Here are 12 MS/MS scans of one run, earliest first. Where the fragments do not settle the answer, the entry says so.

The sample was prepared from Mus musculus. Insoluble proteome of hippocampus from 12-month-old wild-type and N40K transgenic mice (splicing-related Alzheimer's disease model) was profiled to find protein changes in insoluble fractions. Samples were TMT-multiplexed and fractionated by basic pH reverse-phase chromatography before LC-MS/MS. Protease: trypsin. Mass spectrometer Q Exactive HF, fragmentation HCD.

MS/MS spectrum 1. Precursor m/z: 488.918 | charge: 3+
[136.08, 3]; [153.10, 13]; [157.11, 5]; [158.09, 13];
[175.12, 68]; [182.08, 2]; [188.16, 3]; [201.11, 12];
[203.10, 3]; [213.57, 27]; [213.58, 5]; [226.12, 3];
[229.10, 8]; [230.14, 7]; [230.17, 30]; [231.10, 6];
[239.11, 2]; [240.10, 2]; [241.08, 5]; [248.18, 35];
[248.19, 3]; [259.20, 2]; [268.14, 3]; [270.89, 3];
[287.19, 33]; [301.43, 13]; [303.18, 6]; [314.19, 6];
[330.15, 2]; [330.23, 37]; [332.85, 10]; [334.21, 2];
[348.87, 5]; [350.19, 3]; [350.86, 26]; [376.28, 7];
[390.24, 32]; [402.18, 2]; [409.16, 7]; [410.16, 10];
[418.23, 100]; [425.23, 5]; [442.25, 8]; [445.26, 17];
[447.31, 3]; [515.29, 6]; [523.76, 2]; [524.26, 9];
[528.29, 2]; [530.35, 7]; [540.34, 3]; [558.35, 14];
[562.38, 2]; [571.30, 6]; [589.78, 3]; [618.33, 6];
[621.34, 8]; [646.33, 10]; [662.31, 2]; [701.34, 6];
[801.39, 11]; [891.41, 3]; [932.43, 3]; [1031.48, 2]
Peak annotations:
mz,ion
175.12,y1 +R
230.14,y3^2 +QR
523.76,y8^2
287.19,b1 +[+229.1629]-G
418.23,b2 +M
515.29,b3 +P
646.33,b4 +M
157.11,y1-H2O
158.09,y1-NH3
314.19,y2-NH3
442.25,y3-NH3
571.30,y4-NH3
801.39,y6-NH3
932.43,y7-NH3
259.20,a1
390.24,a2
618.33,a4
201.11,int. MP-CO
203.10,int. TE-CO
229.10,int. MP
231.10,int. TE
330.15,int. PMT
230.17,whole tag
524.26,y8^2 M+1
Peptide call: [+229.1629]-GMPMTEEQRR as its M+1 isotope
Match confidence: almost certain
Matched intensity: 55% | Cleavages seen: 6 of 9 | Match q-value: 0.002 | From protein: Neurobeachin (Nbea, Q9EPN1) | Residues whose order the peaks leave open: T5-E7, Q8-R9

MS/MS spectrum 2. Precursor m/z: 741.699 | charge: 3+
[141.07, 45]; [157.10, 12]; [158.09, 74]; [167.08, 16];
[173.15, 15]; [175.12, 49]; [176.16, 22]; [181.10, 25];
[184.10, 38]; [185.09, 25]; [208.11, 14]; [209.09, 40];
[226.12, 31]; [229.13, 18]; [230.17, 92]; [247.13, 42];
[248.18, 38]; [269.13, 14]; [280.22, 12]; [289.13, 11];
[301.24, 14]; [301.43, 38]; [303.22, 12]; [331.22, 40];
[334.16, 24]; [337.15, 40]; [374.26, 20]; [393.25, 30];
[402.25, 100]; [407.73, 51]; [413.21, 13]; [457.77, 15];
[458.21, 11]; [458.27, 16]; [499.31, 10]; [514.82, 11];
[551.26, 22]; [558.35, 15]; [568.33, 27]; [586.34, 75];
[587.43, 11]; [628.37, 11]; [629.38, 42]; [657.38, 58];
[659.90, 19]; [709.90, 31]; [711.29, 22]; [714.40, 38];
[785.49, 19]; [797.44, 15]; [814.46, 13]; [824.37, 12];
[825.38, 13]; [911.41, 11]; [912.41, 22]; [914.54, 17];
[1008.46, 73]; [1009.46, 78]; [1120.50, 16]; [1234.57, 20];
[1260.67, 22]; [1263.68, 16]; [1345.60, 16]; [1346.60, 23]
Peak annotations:
mz,ion
175.12,y1 +R
551.26,y5
711.29,y6 +C[+57.0215]
824.37,y7 +L
911.41,y8 +S
1008.46,y9 +P
331.22,b1 +[+229.1629]-T
402.25,b2 +A
499.31,b3 +P
586.34,b4 +S
657.38,b5 +A
714.40,b6 +G
158.09,y1-NH3
289.13,y2-NH3
568.33,b4-H2O
797.44,b7-CH4SO
303.22,a1
374.26,a2
558.35,a4
629.38,a5
458.21,int. PSLC[+57.0215]
230.17,whole tag
825.38,y7 M+1
912.41,y8 M+1
1009.46,y9 M+1
Peptide call: [+229.1629]-TAPSAGM[+15.9949]QPQPSLC[+57.0215]SSAMR as its M+1 isotope
Match confidence: more likely than not
Could also be: [+229.1629]-TAPSAGMQP[+15.9949]QPSLC[+57.0215]SSAMR as its M+1 isotope [less likely]
From protein: calcium/calmodulin-dependent protein kinase (Camk2g, A0A2I3BQP6)

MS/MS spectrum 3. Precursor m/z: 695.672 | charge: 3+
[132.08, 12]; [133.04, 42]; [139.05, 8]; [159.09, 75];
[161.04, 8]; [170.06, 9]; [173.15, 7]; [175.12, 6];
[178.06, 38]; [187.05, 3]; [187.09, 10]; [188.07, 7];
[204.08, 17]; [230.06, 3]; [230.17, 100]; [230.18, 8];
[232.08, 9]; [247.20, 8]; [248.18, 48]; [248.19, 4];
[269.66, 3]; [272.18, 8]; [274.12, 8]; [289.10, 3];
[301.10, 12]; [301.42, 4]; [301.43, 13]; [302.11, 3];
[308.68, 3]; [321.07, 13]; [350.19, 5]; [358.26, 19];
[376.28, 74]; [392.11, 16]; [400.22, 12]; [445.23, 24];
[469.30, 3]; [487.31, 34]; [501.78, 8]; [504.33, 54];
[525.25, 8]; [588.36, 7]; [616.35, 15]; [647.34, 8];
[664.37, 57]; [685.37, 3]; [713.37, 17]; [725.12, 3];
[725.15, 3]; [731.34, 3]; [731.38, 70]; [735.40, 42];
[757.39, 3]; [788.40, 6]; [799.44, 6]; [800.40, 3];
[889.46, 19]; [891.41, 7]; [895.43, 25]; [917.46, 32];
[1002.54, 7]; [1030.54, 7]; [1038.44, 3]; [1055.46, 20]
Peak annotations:
mz,ion
376.28,y1 +K[+229.1629]
504.33,y2 +Q
664.37,y3 +C[+57.0215]
735.40,y4 +A
895.43,y5 +C[+57.0215]
1055.46,y6 +C[+57.0215]
487.31,b2 +K[+229.1629]E
616.35,b3 +E
308.68,b3^2
731.38,b4 +D
917.46,b5 +W
1030.54,b6 +I
358.26,y1-H2O
647.34,y3-NH3
1038.44,y6-NH3
469.30,b2-H2O
713.37,b4-H2O
588.36,a3
889.46,a5
1002.54,a6
204.08,int. C[+57.0215]A-CO
232.08,int. C[+57.0215]A
274.12,int. DW-CO
289.10,int. C[+57.0215]Q
302.11,int. DW
321.07,int. C[+57.0215]C[+57.0215]
392.11,int. C[+57.0215]C[+57.0215]A
133.04,imm. C(cam)
159.09,imm. W
230.17,whole tag
Peptide call: K[+229.1629]EEDWIC[+57.0215]C[+57.0215]AC[+57.0215]QK[+229.1629]
Match confidence: highly likely
Could also be: [+229.1629]-KEEDWIC[+57.0215]C[+57.0215]AC[+57.0215]QK[+229.1629] [less likely]
Matched intensity: 72% | Cleavages seen: 10 of 11 | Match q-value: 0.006 | From protein: Myelin-associated oligodendrocyte basic protein (Mobp, Q9D2P8) | Residues whose order the peaks leave open: K1-E2

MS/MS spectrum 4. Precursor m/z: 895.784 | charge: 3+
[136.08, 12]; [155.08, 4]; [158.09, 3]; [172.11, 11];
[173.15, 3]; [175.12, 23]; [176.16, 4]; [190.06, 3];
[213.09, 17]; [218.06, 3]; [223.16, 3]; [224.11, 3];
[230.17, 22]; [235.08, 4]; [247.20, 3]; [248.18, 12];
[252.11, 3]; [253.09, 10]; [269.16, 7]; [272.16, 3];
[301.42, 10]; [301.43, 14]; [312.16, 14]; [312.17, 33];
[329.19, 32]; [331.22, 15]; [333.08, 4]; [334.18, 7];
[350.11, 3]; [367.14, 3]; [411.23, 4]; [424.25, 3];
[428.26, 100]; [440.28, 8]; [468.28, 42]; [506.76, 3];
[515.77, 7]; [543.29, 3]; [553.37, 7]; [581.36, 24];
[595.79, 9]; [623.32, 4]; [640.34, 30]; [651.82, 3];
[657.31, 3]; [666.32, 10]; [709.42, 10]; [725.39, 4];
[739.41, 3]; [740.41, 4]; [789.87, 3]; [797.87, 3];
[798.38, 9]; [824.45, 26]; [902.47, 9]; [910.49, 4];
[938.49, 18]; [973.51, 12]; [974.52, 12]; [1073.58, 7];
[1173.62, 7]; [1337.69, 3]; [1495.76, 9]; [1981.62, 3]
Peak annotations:
mz,ion
175.12,y1 +R
329.19,y3 +PG
428.26,y4 +V
543.29,y5 +D
640.34,y6 +P
739.41,y7 +V
902.47,y8 +Y
973.51,y9 +A
1173.62,y11 +TV
331.22,b1 +[+229.1629]-T
468.28,b2 +H
581.36,b3 +I
709.42,b4 +Q
824.45,b5 +D
938.49,b6 +N
595.79,b8^2 +HD
158.09,y1-NH3
312.17,y3-NH3
411.23,y4-NH3
623.32,y6-NH3
797.87,b12-H2O^2
440.28,a2
553.37,a3
910.49,a6
155.08,int. PG
213.09,int. PD
224.11,int. NH-CO
252.11,int. NH
253.09,int. HD
272.16,int. TVA
312.16,int. VPD
334.18,int. VAY
367.14,int. DNH
136.08,imm. Y
230.17,whole tag
740.41,y7 M+1
798.38,b12-H2O^2 M+1
974.52,y9 M+1
Peptide call: [+229.1629]-THIQDNHDGTYTVAYVPDVPGR as its M+1 isotope
Match confidence: almost certain
Matched intensity: 80% | Cleavages seen: 16 of 21 | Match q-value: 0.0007 | From protein: Filamin-A (Flna, Q8BTM8) | Residues whose order the peaks leave open: H7-D8, G9-Y11, T12-V13, P20-G21

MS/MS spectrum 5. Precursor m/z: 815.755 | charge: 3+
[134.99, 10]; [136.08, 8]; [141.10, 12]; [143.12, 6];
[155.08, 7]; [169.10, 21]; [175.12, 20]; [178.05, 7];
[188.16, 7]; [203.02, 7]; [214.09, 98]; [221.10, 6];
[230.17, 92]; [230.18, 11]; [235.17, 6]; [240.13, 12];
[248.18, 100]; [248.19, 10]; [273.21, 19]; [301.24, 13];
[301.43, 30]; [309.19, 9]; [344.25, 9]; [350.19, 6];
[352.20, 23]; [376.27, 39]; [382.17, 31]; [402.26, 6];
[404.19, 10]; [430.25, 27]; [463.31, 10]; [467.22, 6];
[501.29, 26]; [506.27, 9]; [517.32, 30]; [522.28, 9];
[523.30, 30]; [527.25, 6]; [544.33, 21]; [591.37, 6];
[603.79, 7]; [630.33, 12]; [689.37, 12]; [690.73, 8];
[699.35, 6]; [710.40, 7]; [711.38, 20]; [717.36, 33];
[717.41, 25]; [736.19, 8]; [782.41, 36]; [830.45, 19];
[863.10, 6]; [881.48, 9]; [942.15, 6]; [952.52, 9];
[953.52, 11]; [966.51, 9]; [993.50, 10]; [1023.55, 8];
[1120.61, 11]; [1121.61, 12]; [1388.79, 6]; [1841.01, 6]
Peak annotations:
mz,ion
175.12,y1 +R
523.30,y5
711.38,y7 +TS
782.41,y8 +A
881.48,y9 +V
952.52,y10 +A
1023.55,y11 +A
1120.61,y12 +P
993.50,b5
352.20,y3-NH3
506.27,y5-NH3
717.41,b3-H2O
240.13,int. PAA
136.08,imm. Y
230.17,whole tag
953.52,y10 M+1
1121.61,y12 M+1
Peptide call: [+229.1629]-RYWEEETTPAAVATSPGPPR as its M+1 isotope
Match confidence: highly likely
Matched intensity: 31% | Cleavages seen: 9 of 19 | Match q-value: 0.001 | From protein: WD repeat-containing protein 46 (Wdr46, Q9Z0H1) | Residues whose order the peaks leave open: R1-E5, E6-T8, T14-S15, P16-P19

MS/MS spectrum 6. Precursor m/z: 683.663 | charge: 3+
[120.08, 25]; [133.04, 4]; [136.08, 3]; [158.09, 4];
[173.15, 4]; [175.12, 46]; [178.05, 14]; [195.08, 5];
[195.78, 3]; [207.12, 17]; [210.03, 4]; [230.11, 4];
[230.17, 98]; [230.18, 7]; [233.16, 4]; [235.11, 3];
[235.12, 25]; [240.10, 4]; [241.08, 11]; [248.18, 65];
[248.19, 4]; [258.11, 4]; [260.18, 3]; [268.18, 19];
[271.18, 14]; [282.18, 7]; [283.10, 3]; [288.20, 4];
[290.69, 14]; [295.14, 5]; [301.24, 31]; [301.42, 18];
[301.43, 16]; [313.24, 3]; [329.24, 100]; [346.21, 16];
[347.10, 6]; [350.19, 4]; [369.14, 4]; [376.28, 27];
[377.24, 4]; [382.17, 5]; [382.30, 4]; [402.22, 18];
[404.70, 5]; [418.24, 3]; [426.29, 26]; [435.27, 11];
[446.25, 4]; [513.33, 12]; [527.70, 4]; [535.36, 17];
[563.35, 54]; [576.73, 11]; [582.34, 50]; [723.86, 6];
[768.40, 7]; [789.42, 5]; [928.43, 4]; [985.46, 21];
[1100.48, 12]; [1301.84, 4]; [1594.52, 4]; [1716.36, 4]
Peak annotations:
mz,ion
175.12,y1 +R
288.20,y2 +I
435.27,y3 +F
582.34,y4 +F
768.40,y6 +AD
928.43,y7 +C[+57.0215]
985.46,y8 +G
1100.48,y9 +N[+0.9840]
329.24,b1 +[+229.1629]-V
426.29,b2 +P
563.35,b3 +H
282.18,b3^2
346.21,b4^2 +Q
158.09,y1-NH3
271.18,y2-NH3
418.24,y3-NH3
402.22,b5-NH3^2
301.24,a1
535.36,a3
207.12,int. PH-CO
230.11,int. QE-CO
235.12,int. PH
240.10,int. QE-H2O
258.11,int. QE
295.14,int. FF
347.10,int. C[+57.0215]AD
120.08,imm. F
133.04,imm. C(cam)
230.17,whole tag
Peptide call: [+229.1629]-VPHQEEN[+0.9840]GC[+57.0215]ADFFIR
Match confidence: highly likely
Matched intensity: 67% | Cleavages seen: 12 of 14 | From protein: Sprouty-related, EVH1 domain-containing protein 1 (Spred1, Q924S8) | Residues whose order the peaks leave open: A10-D11

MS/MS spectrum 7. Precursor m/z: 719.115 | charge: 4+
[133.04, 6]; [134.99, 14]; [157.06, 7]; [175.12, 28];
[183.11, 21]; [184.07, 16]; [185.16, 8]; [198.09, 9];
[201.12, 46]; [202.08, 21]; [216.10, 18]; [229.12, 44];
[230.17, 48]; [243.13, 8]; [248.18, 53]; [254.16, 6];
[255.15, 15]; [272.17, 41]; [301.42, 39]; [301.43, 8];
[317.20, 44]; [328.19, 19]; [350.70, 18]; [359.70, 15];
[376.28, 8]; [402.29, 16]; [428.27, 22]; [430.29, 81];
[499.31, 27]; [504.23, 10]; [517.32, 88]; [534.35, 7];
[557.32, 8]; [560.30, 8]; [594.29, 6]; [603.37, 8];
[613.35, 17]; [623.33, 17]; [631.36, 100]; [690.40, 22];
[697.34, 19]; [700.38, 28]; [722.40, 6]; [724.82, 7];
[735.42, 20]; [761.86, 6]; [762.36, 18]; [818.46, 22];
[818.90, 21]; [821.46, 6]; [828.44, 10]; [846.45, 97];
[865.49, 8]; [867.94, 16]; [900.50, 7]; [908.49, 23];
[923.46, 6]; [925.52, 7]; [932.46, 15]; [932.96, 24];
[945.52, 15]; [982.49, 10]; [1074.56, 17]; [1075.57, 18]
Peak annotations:
mz,ion
175.12,y1 +R
272.17,y2 +P
428.27,y3 +R
557.32,y4 +E
317.20,b1 +[+229.1629]-S
430.29,b2 +I
517.32,b3 +S
631.36,b4 +N
846.45,b6 +SQ
945.52,b7 +V
1074.56,b8 +E
254.16,y2-H2O
255.15,y2-NH3
925.52,y8-CH4SO
499.31,b3-H2O
613.35,b4-H2O
700.38,b5-H2O
828.44,b6-H2O
402.29,a2
603.37,a4
818.46,a6
183.11,int. IS-H2O
184.07,int. SN-H2O
198.09,int. SQ-H2O
201.12,int. IS
202.08,int. SN
216.10,int. SQ
229.12,int. VE
243.13,int. LE
328.19,int. VEV
133.04,imm. C(cam)
230.17,whole tag
1075.57,b8 M+1
Peptide call: [+229.1629]-SISNSQVEVLENC[+57.0215]GHSVVM[+15.9949]ERPR as its M+1 isotope
Match confidence: highly likely
Could also be: [+229.1629]-SISNSQVEVLENC[+57.0215]GH[+15.9949]SVVMERPR as its M+1 isotope [less likely]
Matched intensity: 68% | Cleavages seen: 11 of 22 | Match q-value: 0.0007 | From protein: Monoacylglycerol lipase ABHD6 (Abhd6, Q8R2Y0) | Residues whose order the peaks leave open: S5-Q6, V9-M19

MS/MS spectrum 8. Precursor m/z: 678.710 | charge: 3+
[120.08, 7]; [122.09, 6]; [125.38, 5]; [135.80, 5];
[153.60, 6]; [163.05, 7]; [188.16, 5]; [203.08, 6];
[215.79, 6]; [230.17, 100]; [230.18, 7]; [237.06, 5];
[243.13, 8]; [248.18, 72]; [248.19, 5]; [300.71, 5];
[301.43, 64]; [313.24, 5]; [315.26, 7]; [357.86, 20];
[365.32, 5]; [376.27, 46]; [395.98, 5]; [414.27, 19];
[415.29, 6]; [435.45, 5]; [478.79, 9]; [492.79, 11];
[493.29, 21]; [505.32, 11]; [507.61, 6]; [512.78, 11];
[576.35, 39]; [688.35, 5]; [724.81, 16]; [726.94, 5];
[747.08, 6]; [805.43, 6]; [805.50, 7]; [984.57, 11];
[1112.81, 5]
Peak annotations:
mz,ion
376.27,y1 +K[+229.1629]
505.32,y2 +E
576.35,y3 +A
805.43,y5 +ND
984.57,b7
492.79,b7^2
230.17,whole tag
493.29,b7^2 M+1
Peptide call: [+229.1629]-AREGVIELMNDAEK[+229.1629] as its M+1 isotope
Match confidence: more likely than not

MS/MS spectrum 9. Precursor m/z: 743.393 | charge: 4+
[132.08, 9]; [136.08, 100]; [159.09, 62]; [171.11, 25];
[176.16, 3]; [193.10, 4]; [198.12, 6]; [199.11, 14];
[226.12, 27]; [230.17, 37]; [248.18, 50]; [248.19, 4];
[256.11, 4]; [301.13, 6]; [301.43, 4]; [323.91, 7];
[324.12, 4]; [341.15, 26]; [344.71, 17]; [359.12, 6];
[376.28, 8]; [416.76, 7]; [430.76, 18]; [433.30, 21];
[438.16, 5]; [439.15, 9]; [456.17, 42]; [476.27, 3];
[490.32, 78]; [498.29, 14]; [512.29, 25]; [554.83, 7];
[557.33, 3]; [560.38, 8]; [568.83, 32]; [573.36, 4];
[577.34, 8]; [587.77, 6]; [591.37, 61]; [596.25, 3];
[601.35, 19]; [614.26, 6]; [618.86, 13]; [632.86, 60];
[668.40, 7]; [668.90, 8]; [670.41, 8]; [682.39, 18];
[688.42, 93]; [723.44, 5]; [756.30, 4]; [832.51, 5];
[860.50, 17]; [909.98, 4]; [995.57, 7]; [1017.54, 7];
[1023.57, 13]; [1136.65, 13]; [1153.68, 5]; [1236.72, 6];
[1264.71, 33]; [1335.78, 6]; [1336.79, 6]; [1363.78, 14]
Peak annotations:
mz,ion
376.28,y1 +K[+229.1629]
433.30,y2 +G
490.32,y3 +G
591.37,y4 +T
688.42,y5 +P
344.71,y5^2
573.36,y4-H2O
670.41,y5-H2O
301.13,int. WGG
341.15,int. PQD
359.12,int. QDD
456.17,int. PQDD
136.08,imm. Y
159.09,imm. W
230.17,whole tag
Peptide call: [+229.1629]-ARTYHYLQVPQDDWGGYPTGGK[+229.1629] as its M+3 isotope
Match confidence: about even

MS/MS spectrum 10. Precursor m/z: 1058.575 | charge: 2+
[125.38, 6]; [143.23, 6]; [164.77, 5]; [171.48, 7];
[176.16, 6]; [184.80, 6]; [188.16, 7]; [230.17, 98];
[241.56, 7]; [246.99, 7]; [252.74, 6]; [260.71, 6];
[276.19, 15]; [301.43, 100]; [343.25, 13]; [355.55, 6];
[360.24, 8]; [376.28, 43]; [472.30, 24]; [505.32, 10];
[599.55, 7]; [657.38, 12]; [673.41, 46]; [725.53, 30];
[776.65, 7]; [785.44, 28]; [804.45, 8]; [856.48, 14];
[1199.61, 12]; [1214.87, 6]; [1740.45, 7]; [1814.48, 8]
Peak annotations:
mz,ion
376.28,y1 +K[+229.1629]
505.32,y2 +Q[+0.9840]
673.41,y4 +PA
804.45,y5 +M
343.25,b1 +[+229.1629]-L
472.30,b2 +E
657.38,b4 +QG
785.44,b5 +Q
856.48,b6 +A
1199.61,b9 +IDD
230.17,whole tag
Peptide call: [+229.1629]-LEQGQAIDDLMPAQ[+0.9840]K[+229.1629]
Match confidence: almost certain
Matched intensity: 54% | Cleavages seen: 10 of 14 | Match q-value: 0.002 | From protein: Creatine kinase B-type (Ckb, Q04447) | Residues whose order the peaks leave open: Q3-G4, I7-D9, P12-A13

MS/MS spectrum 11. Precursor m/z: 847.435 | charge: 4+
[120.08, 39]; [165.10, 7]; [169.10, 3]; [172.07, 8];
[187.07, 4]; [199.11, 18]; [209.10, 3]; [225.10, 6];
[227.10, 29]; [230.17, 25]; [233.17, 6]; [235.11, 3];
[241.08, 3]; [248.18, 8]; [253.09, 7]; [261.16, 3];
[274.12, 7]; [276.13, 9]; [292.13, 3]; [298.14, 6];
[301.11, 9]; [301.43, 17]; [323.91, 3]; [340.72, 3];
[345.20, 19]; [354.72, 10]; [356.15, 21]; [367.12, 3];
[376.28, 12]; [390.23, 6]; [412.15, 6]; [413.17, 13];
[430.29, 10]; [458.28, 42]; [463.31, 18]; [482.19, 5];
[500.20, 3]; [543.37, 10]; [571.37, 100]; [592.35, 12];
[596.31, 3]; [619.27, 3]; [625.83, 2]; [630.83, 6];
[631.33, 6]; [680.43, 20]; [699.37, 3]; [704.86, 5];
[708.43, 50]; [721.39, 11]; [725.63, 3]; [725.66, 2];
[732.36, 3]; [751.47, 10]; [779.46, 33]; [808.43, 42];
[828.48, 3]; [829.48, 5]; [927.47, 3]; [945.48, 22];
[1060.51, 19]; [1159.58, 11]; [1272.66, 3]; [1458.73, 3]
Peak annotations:
mz,ion
376.28,y1 +K[+229.1629]
463.31,y2 +S
592.35,y3 +E
721.39,y4 +E
808.43,y5 +S
945.48,y6 +H
1060.51,y7 +D
1159.58,y8 +V
1272.66,y9 +I
1458.73,y11 +GE
345.20,b1 +[+229.1629]-D
458.28,b2 +L
571.37,b3 +L
708.43,b4 +H
354.72,b4^2
779.46,b5 +A
390.23,b5^2
596.31,b9^2
927.47,y6-H2O
630.83,b10-H2O^2
430.29,a2
543.37,a3
680.43,a4
751.47,a5
169.10,int. AP
172.07,int. NG
187.07,int. EG
199.11,int. PE-CO
209.10,int. HA
225.10,int. HS
227.10,int. PE
233.17,int. FI-CO
235.11,int. SF
253.09,int. DH
261.16,int. FI
274.12,int. GSF-H2O
276.13,int. FQ
292.13,int. GSF
298.14,int. APE
301.11,int. NGE
356.15,int. PEE
413.17,int. PEEG
500.20,int. PEEGS
120.08,imm. F
230.17,whole tag
631.33,b10-H2O^2 M+1
Peptide call: [+229.1629]-DLLHAPEEGSFIFQNGEIVDHSEESK[+229.1629] as its M+1 isotope
Match confidence: highly likely
Could also be: [+229.1629]-DLLHAPEEGSFIFQN[+0.9840]GEIVDHSEESK[+229.1629] [less likely]
Matched intensity: 89% | Cleavages seen: 16 of 25 | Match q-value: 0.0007 | From protein: RAS guanyl-releasing protein 1 (Rasgrp1, Q9Z1S3) | Residues whose order the peaks leave open: P6-G9, S10-N15, G16-E17

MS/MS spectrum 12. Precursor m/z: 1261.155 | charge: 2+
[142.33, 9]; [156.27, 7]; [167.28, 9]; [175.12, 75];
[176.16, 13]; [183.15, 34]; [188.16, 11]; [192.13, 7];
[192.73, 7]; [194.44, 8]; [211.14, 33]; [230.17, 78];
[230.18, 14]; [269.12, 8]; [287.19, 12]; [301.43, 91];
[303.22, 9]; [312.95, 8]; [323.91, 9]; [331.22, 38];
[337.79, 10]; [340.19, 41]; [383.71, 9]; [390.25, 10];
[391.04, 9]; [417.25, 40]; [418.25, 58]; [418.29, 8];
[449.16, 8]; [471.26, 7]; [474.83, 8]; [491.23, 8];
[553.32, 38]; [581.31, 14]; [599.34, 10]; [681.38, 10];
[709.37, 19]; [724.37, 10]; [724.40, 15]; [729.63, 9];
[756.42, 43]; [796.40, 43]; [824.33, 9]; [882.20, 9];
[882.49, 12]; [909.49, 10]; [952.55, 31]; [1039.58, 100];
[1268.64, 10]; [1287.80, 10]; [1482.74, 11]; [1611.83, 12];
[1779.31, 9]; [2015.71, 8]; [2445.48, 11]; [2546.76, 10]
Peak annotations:
mz,ion
175.12,y1 +R
417.25,y3 +LE
756.42,y6 +PLE
952.55,y8 +PV
1039.58,y9 +S
1268.64,y11 +ND
1611.83,y14 +TEL
331.22,b1 +[+229.1629]-T
418.25,b2 +S
581.31,b3 +Y
709.37,b4 +Q
796.40,b5 +S
909.49,b6 +L
303.22,a1
390.25,a2
553.32,a3
681.38,a4
183.15,int. PL-CO
211.14,int. PL
340.19,int. PLE
230.17,whole tag
Peptide call: [+229.1629]-TSYQSLTELNDSPVPLELER as its M+1 isotope
Match confidence: almost certain
Matched intensity: 64% | Cleavages seen: 12 of 19 | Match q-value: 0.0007 | From protein: Syntaxin-binding protein 5-like (Stxbp5l, Q5DQR4) | Residues whose order the peaks leave open: T7-L9, N10-D11, P13-V14, P15-E17, L18-E19